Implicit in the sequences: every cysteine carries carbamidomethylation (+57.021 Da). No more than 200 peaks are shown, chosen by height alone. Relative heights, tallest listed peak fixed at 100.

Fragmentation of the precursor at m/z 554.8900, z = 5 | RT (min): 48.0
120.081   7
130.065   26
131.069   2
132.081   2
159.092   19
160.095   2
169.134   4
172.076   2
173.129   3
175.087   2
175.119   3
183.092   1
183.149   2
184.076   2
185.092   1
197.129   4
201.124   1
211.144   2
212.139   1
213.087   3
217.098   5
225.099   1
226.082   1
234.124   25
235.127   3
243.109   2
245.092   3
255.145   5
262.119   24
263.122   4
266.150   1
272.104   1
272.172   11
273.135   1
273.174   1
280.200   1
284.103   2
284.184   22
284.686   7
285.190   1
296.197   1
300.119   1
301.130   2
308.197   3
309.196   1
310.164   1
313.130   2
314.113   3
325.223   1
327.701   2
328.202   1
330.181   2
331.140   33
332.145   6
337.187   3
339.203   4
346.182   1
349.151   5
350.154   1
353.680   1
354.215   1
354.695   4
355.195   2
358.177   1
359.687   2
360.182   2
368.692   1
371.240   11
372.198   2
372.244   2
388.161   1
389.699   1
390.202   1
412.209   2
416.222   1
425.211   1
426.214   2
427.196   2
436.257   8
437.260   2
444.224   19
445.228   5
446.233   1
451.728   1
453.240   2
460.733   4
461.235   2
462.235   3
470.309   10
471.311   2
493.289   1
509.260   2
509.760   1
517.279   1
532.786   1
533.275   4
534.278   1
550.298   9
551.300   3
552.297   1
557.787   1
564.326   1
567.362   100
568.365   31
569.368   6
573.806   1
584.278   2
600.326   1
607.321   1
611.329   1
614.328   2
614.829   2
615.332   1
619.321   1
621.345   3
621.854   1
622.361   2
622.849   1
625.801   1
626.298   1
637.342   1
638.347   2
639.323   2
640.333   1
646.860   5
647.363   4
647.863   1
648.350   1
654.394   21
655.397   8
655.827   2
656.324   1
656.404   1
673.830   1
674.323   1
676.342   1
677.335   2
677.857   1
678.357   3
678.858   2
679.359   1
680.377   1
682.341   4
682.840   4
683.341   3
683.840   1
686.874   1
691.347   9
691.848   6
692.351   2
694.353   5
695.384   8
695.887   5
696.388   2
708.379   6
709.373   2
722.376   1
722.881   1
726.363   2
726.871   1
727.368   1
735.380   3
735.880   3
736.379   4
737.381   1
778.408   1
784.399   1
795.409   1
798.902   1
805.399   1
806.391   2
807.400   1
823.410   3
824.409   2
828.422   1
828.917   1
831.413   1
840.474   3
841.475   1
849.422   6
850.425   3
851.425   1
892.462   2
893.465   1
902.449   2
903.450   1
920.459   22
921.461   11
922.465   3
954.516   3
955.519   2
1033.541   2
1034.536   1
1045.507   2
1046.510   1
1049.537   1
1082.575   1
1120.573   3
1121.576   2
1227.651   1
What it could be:
1) NFSLPDSGARPPAAPPLQNWSPVVPR [90%]
Mods: none
Chemical formula: C126H192N36O35
Calculated monoisotopic mass: 2769.4351 Da
Matched intensity: 70%
Neutral mass: 2769.414 Da
Order not fixed by the main ion series: N1-F2, P5-R10, P11-A13, P16-L17
Labelled peaks:
- 120.081: F immonium
- 159.092: W immonium
- 160.095: W immonium 13C
- 169.134: int PV-CO
- 173.129: int SL-CO
- 175.119: y1
- 183.149: int LP-CO
- 185.092: int SP
- 197.129: int PV
- 201.124: int SL
- 211.144: int LP
- 213.087: int PD
- 234.124: a2
- 235.127: a2 13C
- 243.109: int QN
- 245.092: b2-NH3
- 255.145: y2-NH3
- 262.119: b2
- 263.122: b2 13C
- 266.150: int PPA
- 272.172: y2
- 273.135: int NW-CO
- 273.174: y2 13C
- 284.184: y5(2+)
- 284.686: y5(2+) 13C
- 285.190: y5(2+) 13C2
- 296.197: int PVV
- 300.119: int PDS
- 301.130: int NW
- 308.197: int PPL
- 327.701: y6(2+)
- 328.202: y6(2+) 13C
- 331.140: b3-H2O
- 332.145: b3-H2O 13C
- 337.187: int PPAA
- 339.203: int PLQ
- 349.151: b3
- 350.154: b3 13C
- 354.215: y3-NH3
- 371.240: y3
- 372.198: int SGAR
- 372.244: y3 13C
- 388.161: int NWS
- 436.257: int PPLQ
- 437.260: int PPLQ 13C
- 444.224: b4-H2O
- 445.228: b4-H2O 13C
- 446.233: b4-H2O 13C2
- 462.235: b4
- 470.309: y4
- 471.311: y4 13C
- 532.786: y9-H2O(2+)
- 533.275: y9-NH3(2+)
- 550.298: int PPLQN
- 551.300: int PPLQN 13C
- 567.362: y5
- 568.365: y5 13C
- 569.368: y5 13C2
- 584.278: int PDSGAR
- 638.347: y11-NH3(2+)
- 639.323: int PLQNW
- 640.333: int PLQNW 13C
- 646.860: y11(2+)
- 647.363: y11(2+) 13C
- 647.863: y11(2+) 13C2
- 654.394: y6
- 655.397: y6 13C
- 655.827: b13(2+)
- 656.324: b13(2+) 13C
- 656.404: y6 13C2
- 682.341: b14-H2O(2+)
- 682.840: b14-NH3(2+)
- 683.341: b14-NH3(2+) 13C
- 683.840: b14-NH3(2+) 13C2
- 686.874: y12-NH3(2+)
- 691.347: b14(2+)
- 691.848: b14(2+) 13C
- 692.351: b14(2+) 13C2
- 695.384: y12(2+)
- 695.887: y12(2+) 13C
- 696.388: y12(2+) 13C2
- 736.379: int PPLQNW
- 737.381: int PPLQNW 13C
- 840.474: y7
- 841.475: y7 13C
- 954.516: y8
- 955.519: y8 13C
- 1045.507: b10
- 1046.510: b10 13C
- 1082.575: y9

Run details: Origin (species): Homo sapiens. The proteins had been digested by trypsin. Precursors were fragmented using HCD.